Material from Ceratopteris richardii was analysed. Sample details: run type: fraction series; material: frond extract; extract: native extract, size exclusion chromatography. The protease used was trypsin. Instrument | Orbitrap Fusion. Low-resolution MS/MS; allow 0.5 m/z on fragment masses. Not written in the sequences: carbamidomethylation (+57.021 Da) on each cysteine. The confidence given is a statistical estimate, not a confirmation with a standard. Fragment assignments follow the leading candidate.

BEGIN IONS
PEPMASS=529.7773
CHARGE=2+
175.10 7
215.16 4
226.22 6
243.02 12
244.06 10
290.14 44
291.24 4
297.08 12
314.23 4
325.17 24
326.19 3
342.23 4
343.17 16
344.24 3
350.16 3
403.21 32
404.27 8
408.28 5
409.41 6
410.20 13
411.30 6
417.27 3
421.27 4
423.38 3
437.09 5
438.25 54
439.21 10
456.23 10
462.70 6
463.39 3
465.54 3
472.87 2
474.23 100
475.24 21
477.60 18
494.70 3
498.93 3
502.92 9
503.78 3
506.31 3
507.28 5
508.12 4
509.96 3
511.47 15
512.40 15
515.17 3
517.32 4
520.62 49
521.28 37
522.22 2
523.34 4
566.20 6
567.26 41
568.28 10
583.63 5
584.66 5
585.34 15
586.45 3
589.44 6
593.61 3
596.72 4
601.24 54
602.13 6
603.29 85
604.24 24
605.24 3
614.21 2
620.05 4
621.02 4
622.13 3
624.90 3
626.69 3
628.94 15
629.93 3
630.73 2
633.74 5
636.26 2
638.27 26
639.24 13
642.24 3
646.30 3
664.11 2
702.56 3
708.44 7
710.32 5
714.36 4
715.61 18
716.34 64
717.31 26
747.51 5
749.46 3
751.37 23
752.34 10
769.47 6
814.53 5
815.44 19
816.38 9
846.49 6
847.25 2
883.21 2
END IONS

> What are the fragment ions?
mz,ion
175.10,y1 +R
290.14,y2 +D
403.21,y3 +I
474.23,y4 +A
603.29,y5 +E
716.34,y6 +L
815.44,y7 +V
244.06,b2 +EN
343.17,b3 +V
456.23,b4 +L
585.34,b5 +E
769.47,b7 +AI
325.17,b3-H2O
438.25,b4-H2O
567.26,b5-H2O
638.27,b6-H2O
751.37,b7-H2O
520.62,p-H2O²⁺
404.27,y3 iso1
475.24,y4 iso1
586.45,b5 iso1
604.24,y5 iso1
717.31,y6 iso1
816.38,y7 iso1

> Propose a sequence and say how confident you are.
#1 ENVLEAIDR (99%)